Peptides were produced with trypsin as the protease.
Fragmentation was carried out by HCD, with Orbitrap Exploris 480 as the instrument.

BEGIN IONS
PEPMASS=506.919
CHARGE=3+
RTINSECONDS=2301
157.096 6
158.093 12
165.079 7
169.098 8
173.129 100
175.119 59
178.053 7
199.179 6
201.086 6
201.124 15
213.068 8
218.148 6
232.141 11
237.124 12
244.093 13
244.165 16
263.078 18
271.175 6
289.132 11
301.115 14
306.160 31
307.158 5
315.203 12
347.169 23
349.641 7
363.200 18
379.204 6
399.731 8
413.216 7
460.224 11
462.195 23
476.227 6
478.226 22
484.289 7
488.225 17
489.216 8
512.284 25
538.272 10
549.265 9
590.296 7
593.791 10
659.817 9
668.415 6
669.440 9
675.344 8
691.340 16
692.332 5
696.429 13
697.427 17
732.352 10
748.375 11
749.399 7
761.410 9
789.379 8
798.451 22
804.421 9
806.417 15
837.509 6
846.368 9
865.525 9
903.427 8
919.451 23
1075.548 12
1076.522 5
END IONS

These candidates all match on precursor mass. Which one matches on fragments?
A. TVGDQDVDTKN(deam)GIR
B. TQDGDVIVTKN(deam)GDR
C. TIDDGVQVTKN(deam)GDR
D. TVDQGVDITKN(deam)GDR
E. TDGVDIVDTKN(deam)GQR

Candidate D. Series b and y, matched ions: 4 for A, 5 for B, 5 for C, 12 for D and 1 for E.

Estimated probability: 99%
Matched peaks: y1-NH3 at 158.093 | a2 at 173.129 | y1 at 175.119 | b2 at 201.124 | internal DQG at 301.115 | y3 at 347.169 | y8++ at 460.224 | y4 at 462.195 | y10++ at 538.272 | y5 at 590.296 | y11-NH3++ at 593.791 | y12++ at 659.817 | y6 at 691.340 | y7 at 804.421 | y8 at 919.451 | y10 at 1075.548